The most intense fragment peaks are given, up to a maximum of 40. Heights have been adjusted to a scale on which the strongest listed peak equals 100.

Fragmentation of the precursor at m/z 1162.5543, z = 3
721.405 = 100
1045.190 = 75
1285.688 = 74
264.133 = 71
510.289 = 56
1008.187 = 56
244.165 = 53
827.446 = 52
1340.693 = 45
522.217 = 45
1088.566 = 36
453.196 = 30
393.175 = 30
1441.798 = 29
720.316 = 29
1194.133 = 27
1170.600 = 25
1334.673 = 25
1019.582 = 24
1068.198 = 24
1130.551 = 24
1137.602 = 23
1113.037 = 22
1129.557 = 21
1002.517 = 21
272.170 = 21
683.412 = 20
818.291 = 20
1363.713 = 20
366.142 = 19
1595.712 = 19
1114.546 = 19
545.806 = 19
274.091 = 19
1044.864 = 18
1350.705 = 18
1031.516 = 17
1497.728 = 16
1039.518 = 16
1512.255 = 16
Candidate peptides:
* T[Phospho]PSPPEEPS[Phospho]PLPSPTASPN[Deamidated]HTLAPASPAPARPR	0.55
* another sequence or form	0.45
Peak assignments:
721.405 = 100 y14(2+)
1045.190 = 75 unknown
1285.688 = 74 y26-98(2+)
264.133 = 71 unknown
510.289 = 56 y10(2+)
1008.187 = 56 unknown
244.165 = 53 unknown
827.446 = 52 y16(2+)
1340.693 = 45 unknown
522.217 = 45 unknown
1088.566 = 36 y22-18(2+)
453.196 = 30 internal PPEE
393.175 = 30 unknown
1441.798 = 29 y14
720.316 = 29 b7-98
1194.133 = 27 y24-17(2+)
1170.600 = 25 unknown
1334.673 = 25 y26(2+)
1019.582 = 24 y10
1068.198 = 24 unknown
1130.551 = 24 unknown
1137.602 = 23 unknown
1113.037 = 22 unknown
1129.557 = 21 unknown
1002.517 = 21 unknown
272.170 = 21 y2
683.412 = 20 unknown
818.291 = 20 b7
1363.713 = 20 unknown
366.142 = 19 unknown
1595.712 = 19 unknown
1114.546 = 19 unknown
545.806 = 19 y11(2+)
274.091 = 19 unknown
1044.864 = 18 unknown
1350.705 = 18 unknown
1031.516 = 17 unknown
1497.728 = 16 unknown
1039.518 = 16 unknown
1512.255 = 16 y29(2+)

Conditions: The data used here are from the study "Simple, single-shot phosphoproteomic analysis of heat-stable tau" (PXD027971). Organisms in this study: Macaca mulatta and Rattus norvegicus. Conditions of this sample: material: dorsolateral prefrontal cortex; time: 28.6 years of age; age group: aged; extract: heat-stable fraction, TiO2 phosphopeptide enrichment. Protease for the digest: trypsin. The instrument in this experiment was Q Exactive.